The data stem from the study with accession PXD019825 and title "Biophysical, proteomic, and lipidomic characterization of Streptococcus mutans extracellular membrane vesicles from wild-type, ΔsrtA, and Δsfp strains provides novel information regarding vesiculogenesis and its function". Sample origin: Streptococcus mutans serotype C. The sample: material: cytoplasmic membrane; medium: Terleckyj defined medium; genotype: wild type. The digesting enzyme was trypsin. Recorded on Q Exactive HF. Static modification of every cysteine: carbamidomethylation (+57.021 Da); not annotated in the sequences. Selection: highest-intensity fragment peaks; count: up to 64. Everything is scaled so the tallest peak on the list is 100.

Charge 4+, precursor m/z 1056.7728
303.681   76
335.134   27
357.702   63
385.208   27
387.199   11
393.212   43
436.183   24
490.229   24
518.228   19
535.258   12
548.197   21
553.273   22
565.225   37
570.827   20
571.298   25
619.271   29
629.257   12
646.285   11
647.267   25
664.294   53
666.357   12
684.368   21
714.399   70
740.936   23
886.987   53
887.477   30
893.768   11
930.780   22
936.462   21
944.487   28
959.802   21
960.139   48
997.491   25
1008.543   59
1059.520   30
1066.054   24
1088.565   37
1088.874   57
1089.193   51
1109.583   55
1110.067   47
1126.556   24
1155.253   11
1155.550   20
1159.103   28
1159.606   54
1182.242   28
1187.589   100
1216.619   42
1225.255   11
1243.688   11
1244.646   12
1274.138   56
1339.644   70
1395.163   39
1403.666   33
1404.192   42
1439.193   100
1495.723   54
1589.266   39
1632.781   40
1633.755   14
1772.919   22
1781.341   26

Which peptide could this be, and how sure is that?
  VTGYNEPSLSWLAQMDDVSDKDYEGALVIVVDTANRPR (0.99)

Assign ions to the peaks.
335.134: internal GYN
357.702: y6++
385.208: internal PSLS
387.199: internal LSW
436.183: internal TGYN
518.228: b5-NH3
535.258: b5
570.827: y10++
646.285: b6-H2O
647.267: b6-NH3
664.294: b6
684.368: internal PSLSWL
714.399: y6
740.936: y14++
886.987: y16++
944.487: y17++
959.802: y26+++
960.139: y26+++ 13C
997.491: y27+++
1008.543: y18++
1059.520: y28+++
1066.054: y19++
1109.583: y20++
1155.253: y31+++
1159.103: y21++
1159.606: y21++ 13C
1187.589: y32+++
1216.619: y22++
1274.138: y23++
1339.644: y24++
1395.163: y25-NH3++
1403.666: y25++
1439.193: y26++
1495.723: y27++

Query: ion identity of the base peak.
m/z 1439.193 is due to y26++, that is, the last 26 residues (AQMDDVSDKDYEGALVIVVDTANRPR), charge 2+.

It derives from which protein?
Probable bifunctional oligoribonuclease and PAP phosphatase NrnA (nrnA, Q8DTN6), residues 51 to 88.